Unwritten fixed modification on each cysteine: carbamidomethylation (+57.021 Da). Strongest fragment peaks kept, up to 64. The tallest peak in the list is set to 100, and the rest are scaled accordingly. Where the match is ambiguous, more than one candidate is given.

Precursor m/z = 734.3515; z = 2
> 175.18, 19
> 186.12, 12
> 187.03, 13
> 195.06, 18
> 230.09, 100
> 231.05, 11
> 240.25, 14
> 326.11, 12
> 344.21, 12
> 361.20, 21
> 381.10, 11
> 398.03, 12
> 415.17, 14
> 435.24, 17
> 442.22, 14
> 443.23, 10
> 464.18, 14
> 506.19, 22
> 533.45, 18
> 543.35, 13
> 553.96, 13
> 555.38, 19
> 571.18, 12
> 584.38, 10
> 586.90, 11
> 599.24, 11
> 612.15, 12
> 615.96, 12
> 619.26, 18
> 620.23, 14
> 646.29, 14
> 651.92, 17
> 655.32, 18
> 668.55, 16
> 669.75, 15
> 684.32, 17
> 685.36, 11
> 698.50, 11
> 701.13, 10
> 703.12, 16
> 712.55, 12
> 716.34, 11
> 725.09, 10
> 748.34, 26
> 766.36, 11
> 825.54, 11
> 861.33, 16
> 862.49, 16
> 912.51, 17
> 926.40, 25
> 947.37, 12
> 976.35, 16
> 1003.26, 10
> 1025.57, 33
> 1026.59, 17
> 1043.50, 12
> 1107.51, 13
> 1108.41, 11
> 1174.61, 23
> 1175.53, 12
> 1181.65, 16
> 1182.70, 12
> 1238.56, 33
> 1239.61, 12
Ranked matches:
  TQMMDLELAM[Oxidation]LR - secure, 99%
PTMs: oxidation on M10 | Molecular formula: C60H106N16O20S3 | Calculated monoisotopic mass: 1466.6931 Da | Precursor error: -3.2 ppm | Matched intensity: 33% | Backbone bonds with an ion: 9 of 11 | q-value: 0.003 | Protein match: Protein ITPRID2 (ITPRID2, P28290) | Observed mass: 1466.688 Da | Order not fixed by the main ion series: T1-Q2, M10-L11
Identified fragments: y1 = 175.18, b2 = 230.09, b3 = 361.20, y3 = 435.24, a4 = 464.18, y4 = 506.19, y5 = 619.26, y6 = 748.34, y7 = 861.33, y8 = 976.35, y9 = 1107.51, y9 M+1 = 1108.41, y10 = 1238.56, y10 M+1 = 1239.61

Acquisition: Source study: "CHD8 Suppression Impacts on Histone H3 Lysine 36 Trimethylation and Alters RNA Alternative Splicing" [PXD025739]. The biological material was derived from Homo sapiens. Recorded for this sample: strain: iPSC-derived neural progenitor line GM8330-8; material: nuclear fraction; treatment: CHD8 immunoprecipitation (antibody NB100-60417, N-terminal); extract: co-immunoprecipitate, in-gel trypsin digest. The protease used was trypsin. Fragmentation by HCD; spectra measured on Orbitrap Fusion. The fragment scans are low resolution (about ±0.5 m/z).